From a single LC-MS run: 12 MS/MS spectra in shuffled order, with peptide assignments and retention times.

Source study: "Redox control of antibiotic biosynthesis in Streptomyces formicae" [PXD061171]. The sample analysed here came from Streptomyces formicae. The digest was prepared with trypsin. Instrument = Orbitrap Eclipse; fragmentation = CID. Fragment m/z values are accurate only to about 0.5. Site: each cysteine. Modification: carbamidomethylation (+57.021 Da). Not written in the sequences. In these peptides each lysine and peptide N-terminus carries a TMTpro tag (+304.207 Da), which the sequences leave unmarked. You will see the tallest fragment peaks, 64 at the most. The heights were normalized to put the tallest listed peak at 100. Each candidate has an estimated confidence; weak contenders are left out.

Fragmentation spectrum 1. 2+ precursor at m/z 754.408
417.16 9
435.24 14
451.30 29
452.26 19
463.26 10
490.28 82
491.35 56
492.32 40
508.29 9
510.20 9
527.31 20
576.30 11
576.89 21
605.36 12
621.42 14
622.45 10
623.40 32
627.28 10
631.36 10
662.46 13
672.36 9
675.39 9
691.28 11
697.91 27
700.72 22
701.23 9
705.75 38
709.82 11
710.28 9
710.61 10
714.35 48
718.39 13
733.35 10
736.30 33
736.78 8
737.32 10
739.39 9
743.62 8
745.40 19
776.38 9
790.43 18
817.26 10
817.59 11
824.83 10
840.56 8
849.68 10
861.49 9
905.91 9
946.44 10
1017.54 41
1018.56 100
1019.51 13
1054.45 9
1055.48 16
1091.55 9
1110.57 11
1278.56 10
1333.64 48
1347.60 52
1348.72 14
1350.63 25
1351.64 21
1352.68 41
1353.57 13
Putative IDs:
  WAEVLDSLDR: very strong, 99%
Peak labels: 490.28 = y4, 605.36 = y5, 718.39 = y6, 817.59 = y7, 946.44 = y8, 1017.54 = y9, 691.28 = b3, 790.43 = b4, 1018.56 = b6, 1333.64 = b9, 463.26 = a1, 745.40 = prec-H2O++, 1019.51 = b6 isotope
Recorded at 95.4 min

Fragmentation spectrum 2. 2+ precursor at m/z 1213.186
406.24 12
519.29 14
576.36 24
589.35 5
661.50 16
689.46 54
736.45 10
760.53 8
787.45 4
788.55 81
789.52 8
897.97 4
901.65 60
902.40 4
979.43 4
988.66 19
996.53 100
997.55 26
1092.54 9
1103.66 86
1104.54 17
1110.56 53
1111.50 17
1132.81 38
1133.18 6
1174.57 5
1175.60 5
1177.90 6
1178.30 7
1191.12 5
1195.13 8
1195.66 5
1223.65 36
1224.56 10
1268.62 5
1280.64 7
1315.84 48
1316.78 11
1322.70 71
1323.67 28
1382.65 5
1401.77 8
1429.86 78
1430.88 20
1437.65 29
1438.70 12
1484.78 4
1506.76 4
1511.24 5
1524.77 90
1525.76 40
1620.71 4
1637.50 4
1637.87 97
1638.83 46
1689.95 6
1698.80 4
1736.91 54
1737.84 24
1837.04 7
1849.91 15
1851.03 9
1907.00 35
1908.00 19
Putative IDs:
  TLGLVISDVLNPYFTELAR: very strong, 99%
Peak labels: 589.35 = y5, 736.45 = y6, 996.53 = y8, 1110.56 = y9, 1223.65 = y10, 1322.70 = y11, 1437.65 = y12, 1524.77 = y13, 1637.87 = y14, 1736.91 = y15, 1849.91 = y16, 1907.00 = y17, 406.24 = b1, 519.29 = b2, 576.36 = b3, 689.46 = b4, 788.55 = b5, 901.65 = b6, 988.66 = b7, 1103.66 = b8, 1315.84 = b10, 1429.86 = b11, 1689.95 = b13, 1837.04 = b14, 979.43 = y8-NH3, 1092.54 = y9-H2O, 1506.76 = y13-H2O, 1620.71 = y14-NH3, 661.50 = a4, 760.53 = a5, 1401.77 = a11, 789.52 = b5 isotope, 997.55 = y8 isotope, 1104.54 = b8 isotope, 1111.50 = y9 isotope, 1224.56 = y10 isotope, 1316.78 = b10 isotope, 1323.67 = y11 isotope, 1430.88 = b11 isotope, 1438.70 = y12 isotope, 1525.76 = y13 isotope, 1638.83 = y14 isotope, 1737.84 = y15 isotope, 1851.03 = y16 isotope, 1908.00 = y17 isotope
Recorded at 113.6 min

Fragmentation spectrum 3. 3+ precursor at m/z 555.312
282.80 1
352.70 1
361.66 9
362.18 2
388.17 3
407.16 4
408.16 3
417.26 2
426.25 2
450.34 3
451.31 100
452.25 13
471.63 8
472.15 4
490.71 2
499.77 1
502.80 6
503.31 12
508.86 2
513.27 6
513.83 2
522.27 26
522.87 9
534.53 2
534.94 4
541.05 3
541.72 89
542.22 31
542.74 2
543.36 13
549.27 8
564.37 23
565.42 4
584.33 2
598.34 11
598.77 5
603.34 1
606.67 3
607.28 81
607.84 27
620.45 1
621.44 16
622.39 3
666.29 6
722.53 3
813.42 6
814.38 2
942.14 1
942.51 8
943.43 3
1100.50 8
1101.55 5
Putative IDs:
  TEMFETGLK: very strong, 99%
Peak labels: 451.31 = y1, 564.37 = y2, 621.44 = y3, 722.53 = y4, 361.66 = y4++, 666.29 = b3, 813.42 = b4, 407.16 = b4++, 942.51 = b5, 471.63 = b5++, 522.27 = b6++, 1100.50 = b7, 607.28 = b8++, 417.26 = y5-H2O++, 513.27 = b6-H2O++, 541.72 = b7-H2O++, 598.34 = b8-H2O++, 549.27 = prec-H2O+++, 452.25 = y1 isotope, 622.39 = y3 isotope, 814.38 = b4 isotope, 943.43 = b5 isotope, 1101.55 = b7 isotope
Recorded at 74.0 min

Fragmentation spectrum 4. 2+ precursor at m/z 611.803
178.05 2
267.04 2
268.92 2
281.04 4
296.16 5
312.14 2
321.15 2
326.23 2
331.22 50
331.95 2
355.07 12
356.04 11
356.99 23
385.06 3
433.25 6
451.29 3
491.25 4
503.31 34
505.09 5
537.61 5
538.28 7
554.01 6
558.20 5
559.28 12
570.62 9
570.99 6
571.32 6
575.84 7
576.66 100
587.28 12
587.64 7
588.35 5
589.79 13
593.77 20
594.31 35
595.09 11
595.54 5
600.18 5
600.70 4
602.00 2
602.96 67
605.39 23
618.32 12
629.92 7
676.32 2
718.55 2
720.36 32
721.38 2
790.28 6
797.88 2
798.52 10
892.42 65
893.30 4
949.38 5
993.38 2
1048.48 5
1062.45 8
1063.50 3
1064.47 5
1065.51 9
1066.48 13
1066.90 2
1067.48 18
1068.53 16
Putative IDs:
  QGDDGDGVR: very strong, 99%
Peak labels: 331.22 = y3, 503.31 = y5, 618.32 = y6, 790.28 = y8, 433.25 = b1, 605.39 = b3, 720.36 = b4, 892.42 = b6, 949.38 = b7, 1048.48 = b8, 587.28 = b3-H2O, 602.96 = prec-H2O++, 721.38 = b4 isotope, 893.30 = b6 isotope
Recorded at 28.5 min

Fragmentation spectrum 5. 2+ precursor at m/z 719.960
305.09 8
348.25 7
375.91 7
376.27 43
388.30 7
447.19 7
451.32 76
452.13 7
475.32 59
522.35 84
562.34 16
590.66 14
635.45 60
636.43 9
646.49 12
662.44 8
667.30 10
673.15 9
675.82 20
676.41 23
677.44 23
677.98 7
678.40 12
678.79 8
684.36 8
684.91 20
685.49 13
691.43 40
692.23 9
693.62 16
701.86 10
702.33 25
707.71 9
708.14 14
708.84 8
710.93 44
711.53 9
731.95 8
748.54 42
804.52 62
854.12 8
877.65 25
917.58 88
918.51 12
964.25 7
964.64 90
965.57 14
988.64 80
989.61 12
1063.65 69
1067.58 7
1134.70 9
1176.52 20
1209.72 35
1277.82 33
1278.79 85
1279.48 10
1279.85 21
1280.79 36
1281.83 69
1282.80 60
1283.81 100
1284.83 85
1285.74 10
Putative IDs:
  AVSELLAK: very strong, 99%
Peak labels: 451.32 = y1, 522.35 = y2, 635.45 = y3, 748.54 = y4, 877.65 = y5, 964.64 = y6, 1063.65 = y7, 376.27 = b1, 475.32 = b2, 562.34 = b3, 691.43 = b4, 804.52 = b5, 917.58 = b6, 988.64 = b7, 348.25 = a1, 710.93 = prec-H2O++, 452.13 = y1 isotope, 636.43 = y3 isotope, 918.51 = b6 isotope, 965.57 = y6 isotope, 989.61 = b7 isotope
Recorded at 77.8 min

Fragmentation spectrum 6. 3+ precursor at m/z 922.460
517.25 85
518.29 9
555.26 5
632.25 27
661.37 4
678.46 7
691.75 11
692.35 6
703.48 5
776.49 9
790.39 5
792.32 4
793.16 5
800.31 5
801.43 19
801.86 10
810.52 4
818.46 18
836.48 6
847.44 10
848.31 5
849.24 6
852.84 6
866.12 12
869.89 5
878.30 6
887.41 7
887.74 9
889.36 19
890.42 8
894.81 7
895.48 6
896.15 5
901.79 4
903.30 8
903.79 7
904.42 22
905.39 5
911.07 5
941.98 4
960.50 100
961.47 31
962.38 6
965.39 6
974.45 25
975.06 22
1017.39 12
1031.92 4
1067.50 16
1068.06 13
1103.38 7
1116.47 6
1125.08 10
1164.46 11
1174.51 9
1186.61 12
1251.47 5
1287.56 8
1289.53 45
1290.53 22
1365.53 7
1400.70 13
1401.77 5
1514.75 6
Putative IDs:
  WAVDALPETLNSFQADADPGTSR: very strong, 99%
Peak labels: 517.25 = y5, 632.25 = y6, 818.46 = y8, 889.36 = y9, 1017.39 = y10, 1164.46 = y11, 1251.47 = y12, 1365.53 = y13, 790.39 = y15++, 903.30 = y17++, 661.37 = b3, 776.49 = b4, 847.44 = b5, 960.50 = b6, 1186.61 = b8, 1400.70 = b10, 1514.75 = b11, 801.43 = b12++, 974.45 = b15++, 1031.92 = b16++, 1067.50 = b17++, 1125.08 = b18++, 800.31 = y8-H2O, 866.12 = b13-H2O++, 518.29 = y5 isotope, 848.31 = b5 isotope, 890.42 = y9 isotope, 961.47 = b6 isotope, 1401.77 = b10 isotope
Recorded at 94.6 min

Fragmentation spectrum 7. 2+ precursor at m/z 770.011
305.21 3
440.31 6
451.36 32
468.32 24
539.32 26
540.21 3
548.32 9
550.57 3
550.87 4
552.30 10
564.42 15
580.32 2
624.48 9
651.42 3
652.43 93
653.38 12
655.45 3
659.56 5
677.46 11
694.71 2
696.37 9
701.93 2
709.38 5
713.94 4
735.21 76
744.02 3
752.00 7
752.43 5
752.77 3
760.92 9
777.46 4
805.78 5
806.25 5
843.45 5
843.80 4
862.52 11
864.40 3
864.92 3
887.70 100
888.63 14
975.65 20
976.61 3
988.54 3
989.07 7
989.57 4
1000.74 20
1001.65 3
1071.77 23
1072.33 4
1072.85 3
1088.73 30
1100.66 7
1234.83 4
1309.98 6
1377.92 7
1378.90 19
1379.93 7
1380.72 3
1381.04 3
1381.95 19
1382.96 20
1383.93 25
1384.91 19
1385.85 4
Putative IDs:
  YALPLLIK: very strong, 99%
Peak labels: 451.36 = y1, 564.42 = y2, 677.46 = y3, 887.70 = y5, 1000.74 = y6, 1071.77 = y7, 468.32 = b1, 539.32 = b2, 652.43 = b3, 862.52 = b5, 975.65 = b6, 1088.73 = b7, 659.56 = y3-H2O, 440.31 = a1, 624.48 = a3, 760.92 = prec-H2O++, 540.21 = b2 isotope, 653.38 = b3 isotope, 888.63 = y5 isotope, 976.61 = b6 isotope, 1001.65 = y6 isotope
Recorded at 97.0 min

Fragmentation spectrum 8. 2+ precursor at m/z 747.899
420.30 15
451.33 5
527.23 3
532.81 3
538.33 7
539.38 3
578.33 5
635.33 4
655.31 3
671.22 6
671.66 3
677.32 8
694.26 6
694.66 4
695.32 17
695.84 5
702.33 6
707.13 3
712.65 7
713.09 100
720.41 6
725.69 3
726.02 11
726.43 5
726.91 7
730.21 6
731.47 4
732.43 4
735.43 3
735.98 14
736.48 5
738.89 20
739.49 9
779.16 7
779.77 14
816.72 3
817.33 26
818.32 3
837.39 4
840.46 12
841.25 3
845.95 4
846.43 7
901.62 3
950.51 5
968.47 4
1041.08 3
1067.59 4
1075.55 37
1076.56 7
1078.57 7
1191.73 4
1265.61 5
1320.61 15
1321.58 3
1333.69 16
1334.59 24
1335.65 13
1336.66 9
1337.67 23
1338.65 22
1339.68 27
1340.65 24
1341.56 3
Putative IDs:
  DGTVCLQLER: very strong, 99%
Peak labels: 1075.55 = y9, 538.33 = y9++, 420.30 = b1, 578.33 = b3, 677.32 = b4, 837.39 = b5, 950.51 = b6, 1078.57 = b7, 1191.73 = b8, 1320.61 = b9, 527.23 = y4-H2O, 738.89 = prec-H2O++, 1076.56 = y9 isotope, 1321.58 = b9 isotope
Recorded at 61.8 min

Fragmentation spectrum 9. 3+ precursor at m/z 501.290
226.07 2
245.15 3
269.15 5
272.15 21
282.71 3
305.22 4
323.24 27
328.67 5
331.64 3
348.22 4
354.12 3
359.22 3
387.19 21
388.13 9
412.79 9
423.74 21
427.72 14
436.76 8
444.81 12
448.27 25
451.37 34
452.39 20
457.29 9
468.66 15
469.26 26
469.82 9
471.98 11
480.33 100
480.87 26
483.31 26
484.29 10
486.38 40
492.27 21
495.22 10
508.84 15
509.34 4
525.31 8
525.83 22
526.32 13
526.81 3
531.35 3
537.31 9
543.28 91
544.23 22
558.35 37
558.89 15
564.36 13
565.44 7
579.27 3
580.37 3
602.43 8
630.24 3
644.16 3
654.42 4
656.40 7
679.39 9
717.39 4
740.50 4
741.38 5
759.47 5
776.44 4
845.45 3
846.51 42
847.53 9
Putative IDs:
  LLADELGVDPR: very strong, 99%
Peak labels: 272.15 = y2, 387.19 = y3, 543.28 = y5, 656.40 = y6, 328.67 = y6++, 531.35 = b2, 602.43 = b3, 717.39 = b4, 846.51 = b5, 423.74 = b5++, 480.33 = b6++, 508.84 = b7++, 558.35 = b8++, 469.26 = y4-NH3, 525.31 = y5-H2O, 486.38 = y9++ or y4, 544.23 = y5 isotope, 847.53 = b5 isotope
Recorded at 79.9 min

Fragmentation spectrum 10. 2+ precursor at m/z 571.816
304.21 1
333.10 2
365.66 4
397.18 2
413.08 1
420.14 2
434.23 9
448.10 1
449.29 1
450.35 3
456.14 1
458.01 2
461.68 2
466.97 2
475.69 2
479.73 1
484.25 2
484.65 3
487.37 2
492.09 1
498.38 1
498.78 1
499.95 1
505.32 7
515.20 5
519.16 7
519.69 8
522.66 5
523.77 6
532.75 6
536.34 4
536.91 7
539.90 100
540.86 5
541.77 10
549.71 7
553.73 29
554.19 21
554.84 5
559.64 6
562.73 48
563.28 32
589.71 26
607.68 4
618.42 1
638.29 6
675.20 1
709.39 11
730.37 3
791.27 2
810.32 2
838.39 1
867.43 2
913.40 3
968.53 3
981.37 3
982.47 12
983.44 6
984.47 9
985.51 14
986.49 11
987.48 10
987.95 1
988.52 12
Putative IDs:
  EAPGAHTR: very strong, 99%
Peak labels: 484.25 = y4, 638.29 = y6, 709.39 = y7, 434.23 = b1, 505.32 = b2, 730.37 = b5, 968.53 = b7, 562.73 = prec-H2O++
Recorded at 24.6 min

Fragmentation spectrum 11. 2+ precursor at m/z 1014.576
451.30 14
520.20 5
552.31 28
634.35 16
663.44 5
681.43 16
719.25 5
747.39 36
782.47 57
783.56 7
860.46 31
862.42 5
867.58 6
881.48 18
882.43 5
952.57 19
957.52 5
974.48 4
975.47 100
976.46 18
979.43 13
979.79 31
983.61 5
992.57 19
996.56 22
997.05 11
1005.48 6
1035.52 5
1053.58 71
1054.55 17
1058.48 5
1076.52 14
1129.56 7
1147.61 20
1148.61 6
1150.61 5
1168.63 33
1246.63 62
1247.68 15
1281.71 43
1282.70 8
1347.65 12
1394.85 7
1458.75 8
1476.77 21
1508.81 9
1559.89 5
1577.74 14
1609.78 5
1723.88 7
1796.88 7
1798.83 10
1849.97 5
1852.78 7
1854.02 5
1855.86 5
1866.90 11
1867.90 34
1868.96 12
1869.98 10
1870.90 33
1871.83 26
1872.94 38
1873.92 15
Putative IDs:
  GGTNILDTAVTETK: very strong, 99%
Peak labels: 451.30 = y1, 552.31 = y2, 681.43 = y3, 782.47 = y4, 881.48 = y5, 952.57 = y6, 1053.58 = y7, 1168.63 = y8, 1281.71 = y9, 1394.85 = y10, 1508.81 = y11, 1609.78 = y12, 520.20 = b3, 634.35 = b4, 747.39 = b5, 860.46 = b6, 975.47 = b7, 1076.52 = b8, 1147.61 = b9, 1246.63 = b10, 1347.65 = b11, 1476.77 = b12, 1577.74 = b13, 663.44 = y3-H2O, 1035.52 = y7-H2O, 1150.61 = y8-H2O, 957.52 = b7-H2O, 1058.48 = b8-H2O, 1129.56 = b9-H2O, 1458.75 = b12-H2O, 1559.89 = b13-H2O, 1005.48 = prec-H2O++, 783.56 = y4 isotope, 882.43 = y5 isotope, 976.46 = b7 isotope, 1054.55 = y7 isotope, 1148.61 = b9 isotope, 1247.68 = b10 isotope, 1282.70 = y9 isotope
Recorded at 73.6 min

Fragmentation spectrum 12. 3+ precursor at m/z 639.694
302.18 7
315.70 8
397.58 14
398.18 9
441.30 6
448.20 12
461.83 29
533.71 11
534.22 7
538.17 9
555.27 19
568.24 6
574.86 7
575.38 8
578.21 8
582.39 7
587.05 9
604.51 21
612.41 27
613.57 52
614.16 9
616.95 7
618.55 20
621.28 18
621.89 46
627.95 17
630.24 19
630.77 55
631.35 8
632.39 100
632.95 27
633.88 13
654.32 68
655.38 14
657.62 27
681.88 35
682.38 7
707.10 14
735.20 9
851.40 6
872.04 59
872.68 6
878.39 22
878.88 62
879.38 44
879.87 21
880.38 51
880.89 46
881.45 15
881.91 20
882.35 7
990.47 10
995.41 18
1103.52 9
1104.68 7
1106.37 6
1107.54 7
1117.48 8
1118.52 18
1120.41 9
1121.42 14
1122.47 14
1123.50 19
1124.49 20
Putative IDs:
  GKQPEDVPPADR: very strong, 99%
Peak labels: 555.27 = y5, 654.32 = y6, 995.41 = y9, 1123.50 = y10, 461.83 = b3++, 574.86 = b5++, 632.39 = b6++, 681.88 = b7++, 872.04 = b11++, 538.17 = y5-NH3, 655.38 = y6 isotope
Recorded at 41.7 min